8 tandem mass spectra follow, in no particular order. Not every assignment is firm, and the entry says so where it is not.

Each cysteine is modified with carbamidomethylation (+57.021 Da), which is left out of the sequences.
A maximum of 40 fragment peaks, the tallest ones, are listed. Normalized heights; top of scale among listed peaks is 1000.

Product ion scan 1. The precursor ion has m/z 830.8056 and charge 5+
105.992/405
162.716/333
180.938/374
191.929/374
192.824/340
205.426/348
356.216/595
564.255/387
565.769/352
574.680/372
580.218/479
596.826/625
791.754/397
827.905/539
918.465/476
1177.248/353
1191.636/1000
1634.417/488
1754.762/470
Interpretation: unknown

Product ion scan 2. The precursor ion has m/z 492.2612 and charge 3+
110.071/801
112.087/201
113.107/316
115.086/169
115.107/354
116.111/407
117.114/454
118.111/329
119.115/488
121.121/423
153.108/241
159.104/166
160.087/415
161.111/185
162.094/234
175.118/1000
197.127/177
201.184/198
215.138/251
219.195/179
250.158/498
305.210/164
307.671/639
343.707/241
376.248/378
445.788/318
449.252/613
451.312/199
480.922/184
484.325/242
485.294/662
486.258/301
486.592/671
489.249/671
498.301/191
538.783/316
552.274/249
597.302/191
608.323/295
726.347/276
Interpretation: EIRVPHEDRAPR
Estimated confidence: about even
Fragment ions: 110.071 imm H; 112.087 imm R-NH3; 175.118 y1; 197.127 internal VP; 215.138 a2; 250.158 y4²⁺; 307.671 y5²⁺; 449.252 y11³⁺; 486.258 p-H2O³⁺; 486.592 p-NH3³⁺; 489.249 y8²⁺; 498.301 b4; 538.783 y9²⁺; 597.302 y5-NH3; 608.323 y10-NH3²⁺; 726.347 y6-NH3

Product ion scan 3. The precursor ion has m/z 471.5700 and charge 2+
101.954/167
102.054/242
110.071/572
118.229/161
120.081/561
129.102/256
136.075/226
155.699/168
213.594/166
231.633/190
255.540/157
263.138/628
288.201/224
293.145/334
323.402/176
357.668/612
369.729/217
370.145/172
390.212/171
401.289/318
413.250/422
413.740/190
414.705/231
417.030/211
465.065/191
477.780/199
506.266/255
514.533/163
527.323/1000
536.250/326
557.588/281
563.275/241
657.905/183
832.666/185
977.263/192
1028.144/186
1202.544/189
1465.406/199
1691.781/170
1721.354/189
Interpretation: no reliable match

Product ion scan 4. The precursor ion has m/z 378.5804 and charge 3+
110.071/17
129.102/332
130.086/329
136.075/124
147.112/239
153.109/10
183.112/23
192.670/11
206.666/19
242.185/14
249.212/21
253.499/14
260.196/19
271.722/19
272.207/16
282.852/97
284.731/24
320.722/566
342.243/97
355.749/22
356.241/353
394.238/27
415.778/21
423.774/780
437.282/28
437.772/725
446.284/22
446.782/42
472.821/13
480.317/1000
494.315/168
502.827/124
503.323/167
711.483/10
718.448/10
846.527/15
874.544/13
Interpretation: LKRISLYLK
Estimated confidence: less likely
Fragment ions: 129.102 y1-H2O; 130.086 y1-NH3; 136.075 imm Y; 147.112 y1; 242.185 b2; 260.196 y2; 356.241 b6²⁺; 437.772 b7²⁺; 446.782 y7²⁺; 494.315 b8²⁺; 711.483 b6; 718.448 y6-H2O; 874.544 b7

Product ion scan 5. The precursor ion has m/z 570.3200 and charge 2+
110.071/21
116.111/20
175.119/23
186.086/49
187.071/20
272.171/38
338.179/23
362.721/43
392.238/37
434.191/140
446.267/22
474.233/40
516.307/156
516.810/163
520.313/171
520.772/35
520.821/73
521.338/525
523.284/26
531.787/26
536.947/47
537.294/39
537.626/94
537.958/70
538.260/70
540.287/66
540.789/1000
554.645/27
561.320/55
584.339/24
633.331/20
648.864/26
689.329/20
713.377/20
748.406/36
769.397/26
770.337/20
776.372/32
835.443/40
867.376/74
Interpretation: none found

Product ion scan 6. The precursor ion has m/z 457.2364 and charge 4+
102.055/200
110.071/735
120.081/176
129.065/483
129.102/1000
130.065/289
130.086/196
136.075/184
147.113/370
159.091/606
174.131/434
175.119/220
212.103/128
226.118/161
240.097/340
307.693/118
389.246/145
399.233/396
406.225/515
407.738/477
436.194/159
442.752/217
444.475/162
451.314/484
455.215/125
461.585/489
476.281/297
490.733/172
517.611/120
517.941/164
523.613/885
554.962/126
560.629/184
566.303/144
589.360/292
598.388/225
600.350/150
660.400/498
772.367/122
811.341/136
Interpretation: EQWRDNLSHAISNKK
Estimated confidence: almost certain
Formula: C78H124N26O25; Precursor error: -3.6 ppm; Cleavages seen: 10 of 14; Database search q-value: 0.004; Residues whose order the peaks leave open: R4-L7, N13-K14
Fragment ions: 102.055 a1; 110.071 imm H; 129.102 y1-H2O; 130.086 y1-NH3; 147.113 y1; 159.091 imm W; 240.097 b2-H2O; 389.246 y3; 399.233 y7²⁺; 442.752 y8²⁺; 461.585 y12³⁺; 476.281 y4; 523.613 y13³⁺; 566.303 y14³⁺; 589.360 y5; 660.400 y6; 811.341 b6-H2O

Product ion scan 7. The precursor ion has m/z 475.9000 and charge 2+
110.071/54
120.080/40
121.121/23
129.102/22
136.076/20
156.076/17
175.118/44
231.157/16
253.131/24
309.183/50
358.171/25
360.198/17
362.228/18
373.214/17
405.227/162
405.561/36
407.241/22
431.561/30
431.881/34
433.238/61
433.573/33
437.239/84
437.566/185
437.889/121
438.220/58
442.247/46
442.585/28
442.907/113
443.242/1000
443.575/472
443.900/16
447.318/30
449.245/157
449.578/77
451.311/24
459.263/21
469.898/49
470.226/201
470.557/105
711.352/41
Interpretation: unassigned

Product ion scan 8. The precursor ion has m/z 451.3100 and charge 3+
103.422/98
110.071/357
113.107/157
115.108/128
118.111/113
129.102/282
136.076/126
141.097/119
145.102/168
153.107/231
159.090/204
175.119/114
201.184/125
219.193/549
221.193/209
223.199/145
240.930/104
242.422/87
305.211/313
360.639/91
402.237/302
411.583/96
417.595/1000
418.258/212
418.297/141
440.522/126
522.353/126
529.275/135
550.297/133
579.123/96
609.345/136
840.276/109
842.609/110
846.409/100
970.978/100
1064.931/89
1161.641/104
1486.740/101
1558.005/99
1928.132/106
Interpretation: not identified

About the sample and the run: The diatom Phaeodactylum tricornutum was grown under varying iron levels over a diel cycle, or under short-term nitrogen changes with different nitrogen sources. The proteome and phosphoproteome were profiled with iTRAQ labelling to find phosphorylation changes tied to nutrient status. Recorded for this sample: organism: Phaeodactylum tricornutum; material: cells. Cleavage enzyme: trypsin. Source instrument: LTQ Orbitrap Velos.